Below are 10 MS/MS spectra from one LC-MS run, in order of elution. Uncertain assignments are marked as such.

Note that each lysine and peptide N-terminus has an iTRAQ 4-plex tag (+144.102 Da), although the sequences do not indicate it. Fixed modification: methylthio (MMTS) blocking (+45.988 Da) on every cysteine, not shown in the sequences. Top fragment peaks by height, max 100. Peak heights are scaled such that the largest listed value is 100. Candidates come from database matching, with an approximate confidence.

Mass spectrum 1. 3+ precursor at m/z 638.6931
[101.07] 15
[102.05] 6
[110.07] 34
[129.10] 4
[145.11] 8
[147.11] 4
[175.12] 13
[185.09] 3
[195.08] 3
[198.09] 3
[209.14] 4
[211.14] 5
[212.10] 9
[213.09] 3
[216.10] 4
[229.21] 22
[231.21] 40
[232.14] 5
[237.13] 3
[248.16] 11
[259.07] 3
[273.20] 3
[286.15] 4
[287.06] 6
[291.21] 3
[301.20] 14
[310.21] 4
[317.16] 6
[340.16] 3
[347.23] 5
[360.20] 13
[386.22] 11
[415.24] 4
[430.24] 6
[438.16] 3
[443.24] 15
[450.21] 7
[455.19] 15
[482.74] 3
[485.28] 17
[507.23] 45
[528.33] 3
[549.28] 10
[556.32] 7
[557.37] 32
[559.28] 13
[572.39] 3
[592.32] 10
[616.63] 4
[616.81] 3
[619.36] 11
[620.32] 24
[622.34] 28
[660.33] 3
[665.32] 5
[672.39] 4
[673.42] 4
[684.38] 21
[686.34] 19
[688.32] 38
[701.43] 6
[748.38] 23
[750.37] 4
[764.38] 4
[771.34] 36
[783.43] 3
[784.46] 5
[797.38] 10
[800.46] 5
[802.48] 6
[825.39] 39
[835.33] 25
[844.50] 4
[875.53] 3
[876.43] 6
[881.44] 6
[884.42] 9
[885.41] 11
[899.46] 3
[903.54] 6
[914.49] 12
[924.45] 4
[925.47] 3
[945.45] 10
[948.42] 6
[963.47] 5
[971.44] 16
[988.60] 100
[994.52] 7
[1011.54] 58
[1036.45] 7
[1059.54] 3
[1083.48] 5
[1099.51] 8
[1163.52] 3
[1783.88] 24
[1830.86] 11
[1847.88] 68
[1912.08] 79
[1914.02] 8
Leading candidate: GDLEEHVPKPYLAR isolated at M+2 (very high, 99%)
Annotated peaks:
ion	m/z
y(1)+	175.12
y(5)+	619.36
y(7)+	988.60
b(2)+	317.16
b(3)+	430.24
b(4)+	559.28
b(5)+	688.32
b(6)+	825.39
b(7)+	924.45
a(5)+	660.33
a(6)+	797.38
Imm-E	102.05
Imm-H	110.07
whole tag	145.11

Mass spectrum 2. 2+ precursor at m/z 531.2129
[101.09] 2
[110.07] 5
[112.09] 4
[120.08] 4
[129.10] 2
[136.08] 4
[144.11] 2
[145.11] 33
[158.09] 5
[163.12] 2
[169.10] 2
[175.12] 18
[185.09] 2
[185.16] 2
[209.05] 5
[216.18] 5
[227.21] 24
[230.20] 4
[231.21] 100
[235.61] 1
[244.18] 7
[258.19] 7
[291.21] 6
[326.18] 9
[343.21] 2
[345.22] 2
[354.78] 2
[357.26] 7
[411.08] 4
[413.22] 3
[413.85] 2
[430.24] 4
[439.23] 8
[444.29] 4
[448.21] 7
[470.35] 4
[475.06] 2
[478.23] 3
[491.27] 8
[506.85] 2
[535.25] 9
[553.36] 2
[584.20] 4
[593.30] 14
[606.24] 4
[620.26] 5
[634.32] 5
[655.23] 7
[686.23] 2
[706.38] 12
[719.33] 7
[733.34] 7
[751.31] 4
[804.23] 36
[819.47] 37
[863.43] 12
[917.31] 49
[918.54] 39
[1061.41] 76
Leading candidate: LCACMER (very low, 35%); else LACEMCR (very low, 15%)
Different peptides fit this precursor.
Annotated peaks under the best match:
ion	m/z
y(1)+	175.12
y(4)+	584.20
y(5)+	655.23
y(6)+	804.23
b(1)+	258.19
b(3)+	478.23
y(1)-NH3+	158.09
a(1)+	230.20
prec+	1061.41
Imm-R-NH3	112.09
whole tag	145.11

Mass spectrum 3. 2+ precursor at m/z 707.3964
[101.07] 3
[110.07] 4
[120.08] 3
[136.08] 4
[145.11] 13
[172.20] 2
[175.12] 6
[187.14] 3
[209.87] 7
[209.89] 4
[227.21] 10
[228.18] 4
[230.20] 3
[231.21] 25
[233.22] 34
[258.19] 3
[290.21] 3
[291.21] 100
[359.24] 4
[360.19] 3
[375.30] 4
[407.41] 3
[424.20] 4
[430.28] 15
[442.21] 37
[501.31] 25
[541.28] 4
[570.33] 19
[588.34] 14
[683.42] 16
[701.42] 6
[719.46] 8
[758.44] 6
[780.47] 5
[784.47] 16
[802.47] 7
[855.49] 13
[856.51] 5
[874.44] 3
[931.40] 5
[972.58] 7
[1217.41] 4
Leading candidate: LTAASITAVCK isolated at M+2 (high, 90%)
Annotated peaks:
ion	m/z
y(1)+	291.21
b(1)+	258.19
b(2)+	359.24
b(3)+	430.28
b(4)+	501.31
b(5)+	588.34
b(6)+	701.42
b(7)+	802.47
b(9)+	972.58
b(5)-H2O+	570.33
b(6)-H2O+	683.42
b(7)-H2O+	784.47
b(8)-H2O+	855.49
a(1)+	230.20
whole tag	145.11

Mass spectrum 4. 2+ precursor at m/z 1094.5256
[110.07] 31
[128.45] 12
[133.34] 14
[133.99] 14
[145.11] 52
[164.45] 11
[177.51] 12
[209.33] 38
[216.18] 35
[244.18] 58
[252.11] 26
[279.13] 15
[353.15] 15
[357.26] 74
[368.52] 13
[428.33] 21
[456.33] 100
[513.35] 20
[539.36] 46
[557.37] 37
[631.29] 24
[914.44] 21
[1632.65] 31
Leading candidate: VLVTPGHCNVM(ox)TVHNTPY (high, 85%)
Annotated peaks:
ion	m/z
y(2)+	279.13
y(5)+	631.29
b(1)+	244.18
b(2)+	357.26
b(3)+	456.33
b(4)+	557.37
b(4)-H2O+	539.36
a(1)+	216.18
internal-HN	252.11
internal-HNT	353.15
Imm-H	110.07
whole tag	145.11

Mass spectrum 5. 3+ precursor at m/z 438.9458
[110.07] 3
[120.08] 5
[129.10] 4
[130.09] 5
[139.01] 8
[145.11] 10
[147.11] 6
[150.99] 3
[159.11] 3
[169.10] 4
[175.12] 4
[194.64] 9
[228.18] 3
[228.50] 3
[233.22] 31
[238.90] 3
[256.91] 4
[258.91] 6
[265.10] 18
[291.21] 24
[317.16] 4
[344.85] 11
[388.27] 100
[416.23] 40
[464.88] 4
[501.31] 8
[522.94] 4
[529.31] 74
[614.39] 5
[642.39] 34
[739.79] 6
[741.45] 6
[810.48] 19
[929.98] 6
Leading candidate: N(deam)GVLLVSVPK (very high, 98%)
Annotated peaks:
ion	m/z
y(1)+	291.21
y(2)+	388.27
y(2)++	194.64
b(2)+	317.16
b(3)+	416.23
b(4)+	529.31
b(5)+	642.39
b(6)+	741.45
b(7)-H2O+	810.48
a(4)+	501.31
whole tag	145.11

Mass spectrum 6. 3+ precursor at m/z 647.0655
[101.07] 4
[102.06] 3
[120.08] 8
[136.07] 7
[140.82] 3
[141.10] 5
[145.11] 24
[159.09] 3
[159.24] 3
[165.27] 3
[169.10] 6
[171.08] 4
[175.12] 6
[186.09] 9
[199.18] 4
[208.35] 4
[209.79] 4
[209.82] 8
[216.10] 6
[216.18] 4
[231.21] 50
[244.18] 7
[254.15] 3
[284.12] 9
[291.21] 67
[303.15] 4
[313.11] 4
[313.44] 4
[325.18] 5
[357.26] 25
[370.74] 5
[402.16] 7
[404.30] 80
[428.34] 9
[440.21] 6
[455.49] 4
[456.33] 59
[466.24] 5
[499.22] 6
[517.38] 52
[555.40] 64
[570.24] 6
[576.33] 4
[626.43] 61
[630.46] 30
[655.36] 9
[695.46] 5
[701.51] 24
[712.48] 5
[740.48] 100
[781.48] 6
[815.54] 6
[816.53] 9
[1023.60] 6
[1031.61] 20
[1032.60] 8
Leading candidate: VLVVANPAN(deam)TNALILK (moderate, 70%); else VLVVANPANTN(deam)ALILK (very low, 20%)
Annotated peaks under the best match:
ion	m/z
y(1)+	291.21
y(2)+	404.30
y(3)+	517.38
y(4)+	630.46
y(5)+	701.51
y(6)+	815.54
y(8)+	1031.61
b(1)+	244.18
b(2)+	357.26
b(3)+	456.33
b(4)+	555.40
b(5)+	626.43
b(6)+	740.48
b(9)+	1023.60
a(1)+	216.18
a(3)+	428.34
a(6)+	712.48
internal-PA-CO	141.10
internal-PA	169.10
internal-AN	186.09
internal-TN	216.10
internal-PAN(deam)	284.12
whole tag	145.11

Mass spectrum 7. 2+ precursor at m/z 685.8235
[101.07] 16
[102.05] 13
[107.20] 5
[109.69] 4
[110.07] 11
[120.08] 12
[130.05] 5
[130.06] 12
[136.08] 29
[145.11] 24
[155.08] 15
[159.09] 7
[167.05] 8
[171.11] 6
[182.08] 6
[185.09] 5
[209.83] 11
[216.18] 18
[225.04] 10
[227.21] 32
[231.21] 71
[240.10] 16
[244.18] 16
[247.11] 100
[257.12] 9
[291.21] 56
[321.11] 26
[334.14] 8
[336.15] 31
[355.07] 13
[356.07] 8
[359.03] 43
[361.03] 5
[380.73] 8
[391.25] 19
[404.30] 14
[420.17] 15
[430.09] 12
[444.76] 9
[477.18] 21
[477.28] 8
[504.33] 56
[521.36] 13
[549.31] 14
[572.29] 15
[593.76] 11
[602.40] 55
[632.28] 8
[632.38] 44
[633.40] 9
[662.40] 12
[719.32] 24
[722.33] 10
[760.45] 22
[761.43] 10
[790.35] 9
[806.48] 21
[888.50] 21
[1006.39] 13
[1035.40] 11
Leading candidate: VFLQQQCSPM (very high, 99%)
Annotated peaks:
ion	m/z
y(2)+	247.11
y(3)+	334.14
b(1)+	244.18
b(2)+	391.25
b(3)+	504.33
b(4)+	632.38
b(5)+	760.45
b(6)+	888.50
a(1)+	216.18
Imm-Q	101.07
Imm-F	120.08
whole tag	145.11

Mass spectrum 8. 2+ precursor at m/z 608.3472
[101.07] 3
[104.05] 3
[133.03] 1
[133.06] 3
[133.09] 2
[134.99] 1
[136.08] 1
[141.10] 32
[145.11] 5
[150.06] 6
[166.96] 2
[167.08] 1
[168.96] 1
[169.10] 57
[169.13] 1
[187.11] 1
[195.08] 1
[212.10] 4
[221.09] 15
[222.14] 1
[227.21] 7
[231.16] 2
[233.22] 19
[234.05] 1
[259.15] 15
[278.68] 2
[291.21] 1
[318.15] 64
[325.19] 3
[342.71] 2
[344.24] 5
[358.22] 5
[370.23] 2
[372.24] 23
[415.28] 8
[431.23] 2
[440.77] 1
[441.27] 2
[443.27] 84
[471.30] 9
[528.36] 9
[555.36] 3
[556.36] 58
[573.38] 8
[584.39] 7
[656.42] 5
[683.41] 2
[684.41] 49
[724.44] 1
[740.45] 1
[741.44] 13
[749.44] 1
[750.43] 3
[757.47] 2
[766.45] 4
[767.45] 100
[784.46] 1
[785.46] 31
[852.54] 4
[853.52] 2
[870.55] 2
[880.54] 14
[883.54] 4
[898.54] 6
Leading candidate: NLALQTLPAM (very high, 99%)
Annotated peaks:
ion	m/z
y(1)+	150.06
y(2)+	221.09
y(3)+	318.15
y(4)+	431.23
b(1)+	259.15
b(2)+	372.24
b(3)+	443.27
b(4)+	556.36
b(5)+	684.41
b(6)+	785.46
b(7)+	898.54
b(6)-H2O+	767.45
b(7)-H2O+	880.54
a(1)+	231.16
a(2)+	344.24
a(3)+	415.28
a(4)+	528.36
a(5)+	656.42
a(6)+	757.47
a(7)+	870.55
internal-PA-CO	141.10
internal-PA	169.10
Imm-Q	101.07
Imm-M	104.05
whole tag	145.11

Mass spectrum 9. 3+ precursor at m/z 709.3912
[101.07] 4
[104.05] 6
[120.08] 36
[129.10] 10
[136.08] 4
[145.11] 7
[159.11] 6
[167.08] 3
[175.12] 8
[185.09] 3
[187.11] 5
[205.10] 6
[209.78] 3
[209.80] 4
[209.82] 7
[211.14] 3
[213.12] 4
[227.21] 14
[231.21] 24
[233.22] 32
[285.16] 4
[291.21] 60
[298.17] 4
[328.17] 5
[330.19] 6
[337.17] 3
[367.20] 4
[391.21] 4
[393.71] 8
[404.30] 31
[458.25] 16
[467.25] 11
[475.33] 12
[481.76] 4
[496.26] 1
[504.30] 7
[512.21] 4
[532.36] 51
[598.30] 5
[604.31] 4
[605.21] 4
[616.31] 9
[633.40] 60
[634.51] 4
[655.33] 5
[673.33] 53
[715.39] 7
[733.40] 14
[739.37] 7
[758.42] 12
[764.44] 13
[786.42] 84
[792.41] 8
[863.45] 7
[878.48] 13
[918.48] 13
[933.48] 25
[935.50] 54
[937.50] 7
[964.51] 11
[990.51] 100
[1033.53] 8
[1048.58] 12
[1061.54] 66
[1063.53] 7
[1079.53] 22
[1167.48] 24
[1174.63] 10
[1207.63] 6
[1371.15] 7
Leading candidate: GQQGTGLFGALGNM(ox)TGAIK isolated at M+1 (high, 90%)
Annotated peaks:
ion	m/z
y(1)+	291.21
y(2)+	404.30
y(3)+	475.33
y(4)+	532.36
y(5)+	633.40
b(2)+	330.19
b(3)+	458.25
b(5)+	616.31
b(6)+	673.33
b(7)+	786.42
b(8)+	933.48
b(9)+	990.51
b(10)+	1061.54
b(11)+	1174.63
y(8)-H2O++	467.25
b(5)-H2O+	598.30
b(6)-H2O+	655.33
a(7)+	758.42
internal-FG	205.10
internal-LGN	285.16
Imm-Q	101.07
Imm-M	104.05
Imm-F	120.08
whole tag	145.11

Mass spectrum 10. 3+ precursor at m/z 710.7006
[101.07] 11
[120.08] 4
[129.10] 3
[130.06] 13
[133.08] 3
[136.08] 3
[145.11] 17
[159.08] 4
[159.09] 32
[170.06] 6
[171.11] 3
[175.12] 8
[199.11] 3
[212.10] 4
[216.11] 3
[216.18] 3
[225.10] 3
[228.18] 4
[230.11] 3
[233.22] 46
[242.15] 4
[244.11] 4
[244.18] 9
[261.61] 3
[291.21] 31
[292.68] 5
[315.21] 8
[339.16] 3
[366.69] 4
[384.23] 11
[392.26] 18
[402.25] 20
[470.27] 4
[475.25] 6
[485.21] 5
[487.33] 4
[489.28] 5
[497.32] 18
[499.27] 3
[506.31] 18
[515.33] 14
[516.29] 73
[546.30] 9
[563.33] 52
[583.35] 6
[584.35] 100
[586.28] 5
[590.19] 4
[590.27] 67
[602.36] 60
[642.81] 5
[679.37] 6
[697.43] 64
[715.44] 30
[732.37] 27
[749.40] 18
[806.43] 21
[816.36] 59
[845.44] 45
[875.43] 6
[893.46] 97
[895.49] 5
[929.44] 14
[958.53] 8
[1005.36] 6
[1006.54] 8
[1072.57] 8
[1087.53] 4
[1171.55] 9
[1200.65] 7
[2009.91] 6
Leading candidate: AMQDPEIQNILTDPIMR isolated at M+1 (very high, 99%)
Annotated peaks:
ion	m/z
y(1)+	175.12
y(4)+	516.29
y(6)+	732.37
y(6)++	366.69
y(7)+	845.44
y(8)+	958.53
y(9)+	1072.57
y(10)+	1200.65
b(3)+	475.25
b(4)+	590.27
b(6)+	816.36
b(7)+	929.44
b(9)+	1171.55
y(4)-NH3+	499.27
Imm-Q	101.07
whole tag	145.11

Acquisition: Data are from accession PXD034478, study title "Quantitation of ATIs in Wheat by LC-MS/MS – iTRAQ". The study covers Triticum aestivum and Triticum turgidum subsp. durum. Amylase/trypsin inhibitors (ATIs) were silenced in common wheat (Bobwhite, by RNAi) and durum wheat (Svevo, by CRISPR-Cas9 editing), and controls and silenced lines were compared by several LC-MS/MS quantitation approaches. In this iTRAQ dataset each durum or common wheat repetition combined the control cultivar (two channels) and one silenced line (two channels) in a 4-plex, fractionated into 12 high-pH fractions. Experimental condition: material: wholemeal flour (grain); extract: total extractable protein (50% 1-propanol, Tris-HCl, DTT), tryptic peptides; itraq mix: control cultivar (114, 116) and ATI-silenced line (115, 117). The digest was prepared with trypsin. Spectra were acquired on Q Exactive HF.